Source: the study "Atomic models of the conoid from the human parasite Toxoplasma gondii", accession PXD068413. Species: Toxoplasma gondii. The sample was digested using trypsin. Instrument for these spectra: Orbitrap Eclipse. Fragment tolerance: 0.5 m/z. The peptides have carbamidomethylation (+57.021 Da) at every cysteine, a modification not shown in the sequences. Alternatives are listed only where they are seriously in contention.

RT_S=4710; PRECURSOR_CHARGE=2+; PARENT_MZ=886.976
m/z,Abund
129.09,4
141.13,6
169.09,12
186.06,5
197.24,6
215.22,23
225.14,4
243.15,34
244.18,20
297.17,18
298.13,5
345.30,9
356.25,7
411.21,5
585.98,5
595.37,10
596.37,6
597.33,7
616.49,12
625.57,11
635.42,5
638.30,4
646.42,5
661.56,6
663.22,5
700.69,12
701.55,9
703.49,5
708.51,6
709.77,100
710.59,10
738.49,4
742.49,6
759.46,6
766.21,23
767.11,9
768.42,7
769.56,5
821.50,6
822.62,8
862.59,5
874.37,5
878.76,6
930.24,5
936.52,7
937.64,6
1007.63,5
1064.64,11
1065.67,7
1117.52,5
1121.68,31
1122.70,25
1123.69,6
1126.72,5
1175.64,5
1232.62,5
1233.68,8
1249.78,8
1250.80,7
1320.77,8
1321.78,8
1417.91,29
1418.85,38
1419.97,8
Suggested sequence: EILPAQGGADLLSYTPK 99%
Chemical formula: C80H129N19O26
Calculated monoisotopic mass: 1771.9356 Da
Share of listed intensity explained: 60%
Bonds covered: 13 of 16
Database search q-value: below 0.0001
From protein: Derlin (TGME49_294290, A0A125YKE4)
Protein positions: 205-221
Species: Toxoplasma gondii
Residues whose order the peaks leave open: S13-Y14, T15-K17
Fragment annotation:
345.30: y3
595.37: y5
708.51: y6
821.50: y7
936.52: y8
1007.63: y9
1064.64: y10
1121.68: y11
1249.78: y12
625.57: y12++
1320.77: y13
1417.91: y14
709.77: y14++
766.21: y15++
822.62: y16++
243.15: b2
356.25: b3
129.09: y1-H2O
1232.62: y12-NH3
616.49: y12-H2O++
700.69: y14-H2O++
225.14: b2-H2O
635.42: b6-NH3
215.22: a2
738.49: a8
1122.70: y11 M+1
1250.80: y12 M+1
1321.78: y13 M+1